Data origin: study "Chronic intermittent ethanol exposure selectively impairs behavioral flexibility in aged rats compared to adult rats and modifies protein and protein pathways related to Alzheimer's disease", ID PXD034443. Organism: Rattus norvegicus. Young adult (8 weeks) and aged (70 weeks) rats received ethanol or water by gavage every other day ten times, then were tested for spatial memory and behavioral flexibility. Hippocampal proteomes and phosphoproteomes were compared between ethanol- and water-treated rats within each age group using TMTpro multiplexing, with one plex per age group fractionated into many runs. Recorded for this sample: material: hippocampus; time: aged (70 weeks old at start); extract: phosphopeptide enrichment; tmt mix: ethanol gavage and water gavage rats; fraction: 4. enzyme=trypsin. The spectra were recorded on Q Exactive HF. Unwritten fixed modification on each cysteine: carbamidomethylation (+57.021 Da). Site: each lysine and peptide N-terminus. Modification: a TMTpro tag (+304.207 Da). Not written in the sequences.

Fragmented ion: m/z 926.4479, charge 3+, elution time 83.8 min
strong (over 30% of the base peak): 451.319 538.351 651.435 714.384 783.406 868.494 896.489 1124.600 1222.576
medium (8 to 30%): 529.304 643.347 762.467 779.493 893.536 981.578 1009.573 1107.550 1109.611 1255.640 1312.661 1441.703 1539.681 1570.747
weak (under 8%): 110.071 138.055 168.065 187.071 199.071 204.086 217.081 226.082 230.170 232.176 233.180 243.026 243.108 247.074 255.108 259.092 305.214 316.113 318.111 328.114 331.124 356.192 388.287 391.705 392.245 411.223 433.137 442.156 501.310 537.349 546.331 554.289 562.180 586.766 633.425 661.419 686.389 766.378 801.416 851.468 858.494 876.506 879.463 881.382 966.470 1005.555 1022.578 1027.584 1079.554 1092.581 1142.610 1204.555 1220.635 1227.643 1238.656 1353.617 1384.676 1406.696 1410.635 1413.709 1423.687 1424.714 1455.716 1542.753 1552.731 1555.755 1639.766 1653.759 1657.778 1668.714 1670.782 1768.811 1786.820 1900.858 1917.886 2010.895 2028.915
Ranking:
- SHNAS(ph)IIDMGEESENQLSK: 99%
Mods: phosphorylation on S5 | Molecular formula: C100[13C]14H188N27[15N]4O44PS | Error: -0.6 ppm | Matched intensity: 83% | Backbone bonds with an ion: 17 of 18 | Protein match: Calcium-dependent secretion activator 1 (Cadps, Q62717) | Residues: 371-389 | Organism: Rattus norvegicus
Peak labels: 110.071 (imm. H); 187.071 (int(GE)); 199.071 (int(ES-H2O)); 217.081 (int(ES)); 243.108 (int(NQ)); 247.074 (int(DM)); 259.092 (int(EE)); 305.214 (tag ion); 316.113 (int(GEE)); 318.111 (int(MGE)); 331.124 (int(SEN)); 356.192 (int(NQL)); 392.245 (b1); 433.137 (int(DMGE)); 451.319 (y1); 501.310 (a2); 529.304 (b2); 538.351 (y2); 633.425 (y3-H2O); 643.347 (b3); 651.435 (y3); 686.389 (a4); 714.384 (b4); 762.467 (y4-NH3); 779.493 (y4); 783.406 (b5-H3PO4); 876.506 (y5-NH3); 881.382 (b5); 893.536 (y5); 896.489 (b6-H3PO4); 1005.555 (y6-NH3); 1009.573 (b7-H3PO4); 1022.578 (y6); 1079.554 (a7); 1092.581 (y7-NH3); 1107.550 (b7); 1109.611 (y7); 1124.600 (b8-H3PO4); 1204.555 (b8-H2O); 1220.635 (y8-H2O); 1222.576 (b8); 1238.656 (y8); 1255.640 (b9-H3PO4); 1312.661 (b10-H3PO4); 1353.617 (b9); 1406.696 (y10-H2O); 1410.635 (b10); 1424.714 (y10); 1441.703 (b11-H3PO4); 1539.681 (b11); 1555.755 (y11); 1570.747 (b12-H3PO4); 1653.759 (y12-NH3); 1657.778 (b13-H3PO4); 1668.714 (b12); 1670.782 (y12); 1786.820 (b14-H3PO4); 1900.858 (b15-H3PO4); 2028.915 (b16-H3PO4)